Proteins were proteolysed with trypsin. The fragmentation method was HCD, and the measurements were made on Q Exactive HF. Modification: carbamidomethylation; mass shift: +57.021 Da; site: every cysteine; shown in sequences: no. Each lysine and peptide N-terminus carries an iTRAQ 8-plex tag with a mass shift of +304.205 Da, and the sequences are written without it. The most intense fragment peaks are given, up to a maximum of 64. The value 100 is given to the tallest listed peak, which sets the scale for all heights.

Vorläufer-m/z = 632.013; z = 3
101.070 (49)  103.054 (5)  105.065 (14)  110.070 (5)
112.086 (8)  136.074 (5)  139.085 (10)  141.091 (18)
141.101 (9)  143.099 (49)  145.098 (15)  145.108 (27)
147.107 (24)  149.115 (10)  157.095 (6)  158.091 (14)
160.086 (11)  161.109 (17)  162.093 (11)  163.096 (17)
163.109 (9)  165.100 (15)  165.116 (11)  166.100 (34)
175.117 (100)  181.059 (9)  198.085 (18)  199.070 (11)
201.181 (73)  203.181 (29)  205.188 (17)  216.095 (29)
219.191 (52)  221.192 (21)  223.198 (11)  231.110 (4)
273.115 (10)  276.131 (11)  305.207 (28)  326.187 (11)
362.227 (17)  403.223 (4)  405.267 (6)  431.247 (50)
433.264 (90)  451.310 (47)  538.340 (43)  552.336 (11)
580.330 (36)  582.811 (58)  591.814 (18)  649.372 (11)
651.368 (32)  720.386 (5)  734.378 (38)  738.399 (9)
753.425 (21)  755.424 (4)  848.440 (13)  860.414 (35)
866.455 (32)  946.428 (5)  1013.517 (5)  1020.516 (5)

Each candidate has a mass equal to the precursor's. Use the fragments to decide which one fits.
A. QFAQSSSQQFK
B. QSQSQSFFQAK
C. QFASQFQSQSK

Final answer: C, QFASQFQSQSK.

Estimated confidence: 99%
Labelled peaks:
  101.070 immonium Q
  305.207 cleaved tag
  405.267 a1
  433.264 b1
  451.310 y1
  538.340 y2
  552.336 a2
  580.330 b2
  649.372 y3-NH3
  651.368 b3
  720.386 b4-H2O
  738.399 b4
  753.425 y4
  848.440 b5-H2O
  866.455 b5
  1013.517 b6